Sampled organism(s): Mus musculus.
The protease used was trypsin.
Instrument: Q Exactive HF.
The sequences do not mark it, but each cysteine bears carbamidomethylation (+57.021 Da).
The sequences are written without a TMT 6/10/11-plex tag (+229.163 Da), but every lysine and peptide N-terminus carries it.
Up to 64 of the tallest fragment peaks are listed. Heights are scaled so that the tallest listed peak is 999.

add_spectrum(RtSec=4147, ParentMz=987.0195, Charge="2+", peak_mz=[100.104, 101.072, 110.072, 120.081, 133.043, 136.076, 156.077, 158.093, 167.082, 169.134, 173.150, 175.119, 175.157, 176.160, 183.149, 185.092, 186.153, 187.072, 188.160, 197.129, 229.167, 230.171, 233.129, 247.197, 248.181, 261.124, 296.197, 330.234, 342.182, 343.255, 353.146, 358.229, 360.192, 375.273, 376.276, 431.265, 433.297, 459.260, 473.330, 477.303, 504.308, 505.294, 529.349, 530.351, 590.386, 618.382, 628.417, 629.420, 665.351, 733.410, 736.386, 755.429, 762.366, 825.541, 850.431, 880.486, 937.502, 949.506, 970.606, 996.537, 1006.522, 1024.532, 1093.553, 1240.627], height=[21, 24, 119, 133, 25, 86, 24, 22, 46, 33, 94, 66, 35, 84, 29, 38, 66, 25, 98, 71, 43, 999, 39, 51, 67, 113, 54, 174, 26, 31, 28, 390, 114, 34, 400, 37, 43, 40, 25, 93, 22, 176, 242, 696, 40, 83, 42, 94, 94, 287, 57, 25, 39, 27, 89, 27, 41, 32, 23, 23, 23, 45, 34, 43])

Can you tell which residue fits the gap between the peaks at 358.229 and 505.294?
The separation is 147.065, consistent with phenylalanine (F) at residue mass 147.068.

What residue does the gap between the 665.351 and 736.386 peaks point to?
Here the gap is 71.035, a match for alanine (A) with its residue mass of 71.037.

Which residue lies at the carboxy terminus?
Lysine (K)

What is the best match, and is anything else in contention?
QFLDFGSVNACEK (confidence 0.99)

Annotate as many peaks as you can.
376.276 is y1 | 665.351 is y3 | 736.386 is y4 | 850.431 is y5 | 949.506 is y6 | 1093.553 is y8 | 1240.627 is y9 | 358.229 is b1 | 505.294 is b2 | 618.382 is b3 | 733.410 is b4 | 880.486 is b5 | 937.502 is b6 | 1024.532 is b7 | 1006.522 is b7-H2O | 330.234 is a1 | 477.303 is a2 | 590.386 is a3 | 996.537 is a7 | 101.072 is imm. Q | 120.081 is imm. F | 133.043 is imm. C(cam) | 230.171 is cleaved tag

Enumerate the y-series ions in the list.
y1, y3, y4, y5, y6, y8 and y9.